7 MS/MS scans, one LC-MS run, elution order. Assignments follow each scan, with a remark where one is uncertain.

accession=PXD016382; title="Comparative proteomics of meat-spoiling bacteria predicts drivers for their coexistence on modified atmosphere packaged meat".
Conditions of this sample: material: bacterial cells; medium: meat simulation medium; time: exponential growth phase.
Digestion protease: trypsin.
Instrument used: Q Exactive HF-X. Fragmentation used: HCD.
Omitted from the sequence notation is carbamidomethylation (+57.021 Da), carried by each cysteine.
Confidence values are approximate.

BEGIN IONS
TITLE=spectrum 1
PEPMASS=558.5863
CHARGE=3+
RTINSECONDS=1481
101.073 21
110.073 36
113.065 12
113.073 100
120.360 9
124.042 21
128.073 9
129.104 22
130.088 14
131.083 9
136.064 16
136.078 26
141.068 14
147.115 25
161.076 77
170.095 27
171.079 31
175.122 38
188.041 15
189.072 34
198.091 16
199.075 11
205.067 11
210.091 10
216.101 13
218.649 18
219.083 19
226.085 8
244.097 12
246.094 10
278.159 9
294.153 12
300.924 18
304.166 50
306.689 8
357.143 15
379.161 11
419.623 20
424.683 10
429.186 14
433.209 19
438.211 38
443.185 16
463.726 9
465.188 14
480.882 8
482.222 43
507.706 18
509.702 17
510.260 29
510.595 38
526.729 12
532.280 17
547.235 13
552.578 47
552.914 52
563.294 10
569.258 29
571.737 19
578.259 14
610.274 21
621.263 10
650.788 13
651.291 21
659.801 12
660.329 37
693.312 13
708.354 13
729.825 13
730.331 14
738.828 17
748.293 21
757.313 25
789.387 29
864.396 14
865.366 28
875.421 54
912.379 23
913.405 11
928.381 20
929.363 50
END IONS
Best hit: QSGTYND[-18.0106]HEQVEER (favoured); QSGT[-18.0106]YNDHEQVEER (outside chance)
The fragments leave the site open.
Protein match: Large ribosomal subunit assembly factor BipA (typA, A0A1D2L7H3); Precursor neutral mass: 1672.737 Da
Fragment annotation, taking the likeliest candidate:
101.073,a1
110.073,H immonium
136.078,Y immonium
175.122,y1
198.091,b2-H2O
199.075,b2-NH3
216.101,b2
304.166,y2
357.143,b4-NH3
433.209,y3
443.185,b8^2+
463.726,y7^2+
507.706,b9^2+
532.280,y4
552.578,p-H2O^3+
552.914,p-NH3^3+
569.258,y9^2+
571.737,b10^2+
621.263,b11^2+
650.788,y10^2+
651.291,y10^2+ 13C
729.825,y12^2+
730.331,y12^2+ 13C
748.293,b7
789.387,y6

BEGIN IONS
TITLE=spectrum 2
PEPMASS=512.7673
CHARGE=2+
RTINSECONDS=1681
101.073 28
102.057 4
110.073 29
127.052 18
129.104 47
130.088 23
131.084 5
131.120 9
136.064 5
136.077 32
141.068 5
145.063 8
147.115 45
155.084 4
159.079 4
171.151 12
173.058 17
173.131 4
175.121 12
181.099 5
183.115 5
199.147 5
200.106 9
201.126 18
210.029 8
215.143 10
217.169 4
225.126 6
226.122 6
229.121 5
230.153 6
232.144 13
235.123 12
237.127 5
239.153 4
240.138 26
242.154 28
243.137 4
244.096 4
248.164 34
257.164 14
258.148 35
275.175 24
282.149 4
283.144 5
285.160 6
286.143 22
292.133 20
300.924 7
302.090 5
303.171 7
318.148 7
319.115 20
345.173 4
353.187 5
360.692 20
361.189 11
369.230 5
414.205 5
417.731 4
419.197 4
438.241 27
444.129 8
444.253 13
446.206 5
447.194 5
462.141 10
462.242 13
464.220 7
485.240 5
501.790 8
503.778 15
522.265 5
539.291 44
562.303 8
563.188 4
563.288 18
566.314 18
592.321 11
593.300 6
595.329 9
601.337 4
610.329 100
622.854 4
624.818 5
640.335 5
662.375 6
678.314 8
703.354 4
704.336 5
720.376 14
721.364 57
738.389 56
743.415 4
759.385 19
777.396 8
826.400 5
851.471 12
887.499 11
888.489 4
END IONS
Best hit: GDIQATYQK as its M+1 isotope (secure)
Formula: C44H70N12O16; Matched intensity: 57%; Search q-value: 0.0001; Precursor neutral mass: 1023.520 Da (M+1 peak); Residues the ladder does not order: G1-D2
Fragment annotation:
101.073,Q immonium
129.104,y1-H2O
130.088,y1-NH3
136.077,Y immonium
145.063,a2
147.115,y1
173.058,b2
200.106,QA internal
201.126,DI-CO internal
229.121,DI internal
242.154,IQ internal
257.164,y2-H2O
258.148,a3
275.175,y2
286.143,b3
292.133,YQ internal
360.692,y6-H2O^2+
361.189,y6-NH3^2+
414.205,b4
417.731,y7-NH3^2+
438.241,y3
464.220,QATY internal
485.240,b5
522.265,y4-NH3
539.291,y4
592.321,y5-H2O
593.300,y5-NH3
610.329,y5
720.376,y6-H2O
721.364,y6-NH3
738.389,y6
851.471,y7

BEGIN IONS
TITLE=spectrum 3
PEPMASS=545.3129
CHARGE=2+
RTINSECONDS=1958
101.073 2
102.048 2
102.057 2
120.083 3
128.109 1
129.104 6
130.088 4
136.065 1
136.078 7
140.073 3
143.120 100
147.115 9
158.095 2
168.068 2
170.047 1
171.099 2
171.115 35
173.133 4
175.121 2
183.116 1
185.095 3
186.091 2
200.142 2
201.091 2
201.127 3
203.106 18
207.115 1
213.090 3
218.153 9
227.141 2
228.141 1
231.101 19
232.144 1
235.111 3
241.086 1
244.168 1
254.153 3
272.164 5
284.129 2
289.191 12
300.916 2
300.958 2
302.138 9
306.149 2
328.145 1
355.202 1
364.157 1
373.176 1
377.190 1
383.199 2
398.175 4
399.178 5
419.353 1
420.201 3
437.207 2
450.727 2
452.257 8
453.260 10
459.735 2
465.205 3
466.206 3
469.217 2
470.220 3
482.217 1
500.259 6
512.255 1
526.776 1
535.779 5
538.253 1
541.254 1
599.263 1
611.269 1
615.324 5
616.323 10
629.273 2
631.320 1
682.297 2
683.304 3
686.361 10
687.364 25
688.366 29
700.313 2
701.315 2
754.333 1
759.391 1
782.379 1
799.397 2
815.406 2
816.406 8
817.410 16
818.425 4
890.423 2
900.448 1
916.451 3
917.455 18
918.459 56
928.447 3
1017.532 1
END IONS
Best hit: LGTQ[-17.0265]FTIGAAK (uncertain)
Precursor neutral mass: 1088.611 Da
Fragment annotation:
120.083,F immonium
129.104,y1-H2O
130.088,y1-NH3
143.120,a2
147.115,y1
171.115,b2
200.142,y2-H2O
201.127,y2-NH3
218.153,y2
244.168,a3
254.153,b3-H2O
272.164,b3
289.191,y3
355.202,a4
383.199,b4
512.255,b5-H2O
631.320,b6

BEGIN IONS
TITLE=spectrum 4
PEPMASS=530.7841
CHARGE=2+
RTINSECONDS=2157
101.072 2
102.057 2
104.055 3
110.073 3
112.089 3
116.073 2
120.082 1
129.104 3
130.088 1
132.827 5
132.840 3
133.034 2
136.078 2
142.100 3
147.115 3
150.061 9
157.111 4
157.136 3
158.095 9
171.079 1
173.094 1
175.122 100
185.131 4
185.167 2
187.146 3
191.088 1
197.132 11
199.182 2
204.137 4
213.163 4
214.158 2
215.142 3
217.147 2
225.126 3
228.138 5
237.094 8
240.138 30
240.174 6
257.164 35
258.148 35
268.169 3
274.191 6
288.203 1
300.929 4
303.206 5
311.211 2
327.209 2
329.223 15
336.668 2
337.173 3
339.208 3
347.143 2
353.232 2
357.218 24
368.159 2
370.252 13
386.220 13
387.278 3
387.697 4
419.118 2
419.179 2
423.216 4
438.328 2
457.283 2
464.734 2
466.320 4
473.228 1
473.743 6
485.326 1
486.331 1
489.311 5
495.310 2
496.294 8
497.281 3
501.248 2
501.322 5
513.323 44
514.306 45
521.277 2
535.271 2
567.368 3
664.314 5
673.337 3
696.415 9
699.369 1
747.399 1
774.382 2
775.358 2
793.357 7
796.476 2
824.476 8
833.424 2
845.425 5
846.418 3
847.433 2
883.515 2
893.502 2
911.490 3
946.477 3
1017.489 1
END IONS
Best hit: no reliable match
Precursor neutral mass: 1059.554 Da

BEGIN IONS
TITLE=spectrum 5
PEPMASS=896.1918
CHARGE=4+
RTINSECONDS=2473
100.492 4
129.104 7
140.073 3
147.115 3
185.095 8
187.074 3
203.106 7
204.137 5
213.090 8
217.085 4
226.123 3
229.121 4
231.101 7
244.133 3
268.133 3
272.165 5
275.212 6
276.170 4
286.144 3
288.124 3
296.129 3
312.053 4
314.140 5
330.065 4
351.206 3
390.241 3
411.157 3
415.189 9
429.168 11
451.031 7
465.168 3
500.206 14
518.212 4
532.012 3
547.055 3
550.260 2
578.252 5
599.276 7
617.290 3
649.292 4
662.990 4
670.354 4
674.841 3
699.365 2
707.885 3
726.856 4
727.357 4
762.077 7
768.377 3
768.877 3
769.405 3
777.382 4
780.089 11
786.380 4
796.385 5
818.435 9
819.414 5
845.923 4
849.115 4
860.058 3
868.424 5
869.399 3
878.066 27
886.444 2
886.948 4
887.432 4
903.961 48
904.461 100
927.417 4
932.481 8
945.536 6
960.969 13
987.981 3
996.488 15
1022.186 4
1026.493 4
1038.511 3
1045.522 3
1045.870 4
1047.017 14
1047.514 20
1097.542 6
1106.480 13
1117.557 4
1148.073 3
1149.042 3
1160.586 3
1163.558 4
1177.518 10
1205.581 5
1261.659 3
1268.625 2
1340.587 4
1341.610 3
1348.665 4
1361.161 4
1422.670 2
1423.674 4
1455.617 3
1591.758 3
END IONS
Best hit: ETTDAVDKPTIDTTTAETVNESTIDNPTTEDKK as its M+1 isotope (secure)
Formula: C147H242N38O65; Matched intensity: 37%; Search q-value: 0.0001; Protein match: ATP-dependent zinc metalloprotease FtsH (ftsH, A0A1D2KGM4); Precursor neutral mass: 3580.738 Da (M+1 peak); Residues the ladder does not order: E1-T2, T3-D4, D7-K8, P9-I11, E17-T18, N20-E21, P27-E30
Fragment annotation:
129.104,y1-H2O
147.115,y1
203.106,a2
213.090,b2-H2O
231.101,b2
275.212,y2
286.144,DAV internal
288.124,TDA internal
314.140,b3-H2O
390.241,y3
429.168,b4-H2O
500.206,b5-H2O
518.212,b5
599.276,b6-H2O
617.290,b6
674.841,y12^2+
786.380,b15-H2O^2+
796.385,y14^2+
818.435,y7
845.923,y15^2+
886.444,b17-H2O^2+
886.948,b17-H2O^2+ 13C
887.432,y16-H2O^2+
932.481,y8
960.969,y17^2+
987.981,y18-NH3^2+
996.488,y18^2+
1038.511,y19-NH3^2+
1045.522,y29^3+
1047.017,y19^2+
1047.514,y9
1097.542,y20^2+
1117.557,y31^3+
1148.073,y21^2+
1160.586,y10
1205.581,y22^2+
1261.659,y11
1268.625,b12-H2O
1348.665,y12
1361.161,y25^2+
1591.758,y14

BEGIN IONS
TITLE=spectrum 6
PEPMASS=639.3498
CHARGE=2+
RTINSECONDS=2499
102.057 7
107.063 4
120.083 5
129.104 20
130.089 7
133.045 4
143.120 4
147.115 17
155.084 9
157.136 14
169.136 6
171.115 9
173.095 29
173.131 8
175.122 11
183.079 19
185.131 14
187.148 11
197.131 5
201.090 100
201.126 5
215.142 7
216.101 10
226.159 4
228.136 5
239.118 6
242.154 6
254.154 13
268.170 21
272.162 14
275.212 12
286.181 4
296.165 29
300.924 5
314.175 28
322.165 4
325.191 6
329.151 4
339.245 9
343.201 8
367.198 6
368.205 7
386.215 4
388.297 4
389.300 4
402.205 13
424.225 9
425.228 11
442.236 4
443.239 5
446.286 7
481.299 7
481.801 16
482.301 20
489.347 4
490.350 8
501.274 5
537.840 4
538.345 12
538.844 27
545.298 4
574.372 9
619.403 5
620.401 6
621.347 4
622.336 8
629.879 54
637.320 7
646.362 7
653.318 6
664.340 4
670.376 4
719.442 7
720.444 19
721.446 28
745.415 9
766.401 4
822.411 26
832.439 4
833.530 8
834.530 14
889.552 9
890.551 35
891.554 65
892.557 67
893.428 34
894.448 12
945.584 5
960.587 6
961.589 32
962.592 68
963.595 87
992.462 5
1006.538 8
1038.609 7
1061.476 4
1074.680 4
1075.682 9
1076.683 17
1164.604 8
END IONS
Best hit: IGTIAGTYVTD[-18.0106]GK (outside chance); IGTIAGTYVT[-18.0106]DGK (outside chance)
The fragments leave the site open.
Precursor neutral mass: 1276.685 Da
Fragment annotation, taking the likeliest candidate:
129.104,y1-H2O
130.089,y1-NH3
143.120,a2
147.115,y1
171.115,b2
254.154,b3-H2O
272.162,b3
402.205,y4
501.274,y5
664.340,y6
822.411,y8
1006.538,y10
1164.604,y12

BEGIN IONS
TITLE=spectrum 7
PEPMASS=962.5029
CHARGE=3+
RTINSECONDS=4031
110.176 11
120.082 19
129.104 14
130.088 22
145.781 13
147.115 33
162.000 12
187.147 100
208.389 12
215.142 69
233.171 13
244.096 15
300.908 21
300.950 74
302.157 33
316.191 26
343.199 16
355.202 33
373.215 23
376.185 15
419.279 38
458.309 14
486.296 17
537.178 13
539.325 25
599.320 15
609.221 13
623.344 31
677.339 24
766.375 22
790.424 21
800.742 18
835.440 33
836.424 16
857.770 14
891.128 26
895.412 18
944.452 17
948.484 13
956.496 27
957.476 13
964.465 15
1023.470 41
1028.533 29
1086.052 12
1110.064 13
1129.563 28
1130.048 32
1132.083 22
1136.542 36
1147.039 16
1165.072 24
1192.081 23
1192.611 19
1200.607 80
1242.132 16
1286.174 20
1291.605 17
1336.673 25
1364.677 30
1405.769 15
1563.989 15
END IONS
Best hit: TLTGIAASDGIAVGPAYLLVEPDLSFEK, carrying a calcium ion in place of two protons (+37.947 Da) at an undetermined site (uncertain)
Precursor neutral mass: 2884.487 Da
Fragment annotation:
120.082,F immonium
129.104,y1-H2O
130.088,y1-NH3
147.115,y1
187.147,a2
215.142,b2
316.191,b3
355.202,b4-H2O
373.215,b4
486.296,b5
539.325,b6-H2O
623.344,y5
835.440,y7
891.128,y26^3+
956.496,p-H2O^3+
1028.533,y19^2+
1086.052,y20^2+
1129.563,y21^2+
1165.072,y22^2+
1192.081,y23-NH3^2+
1200.607,y23^2+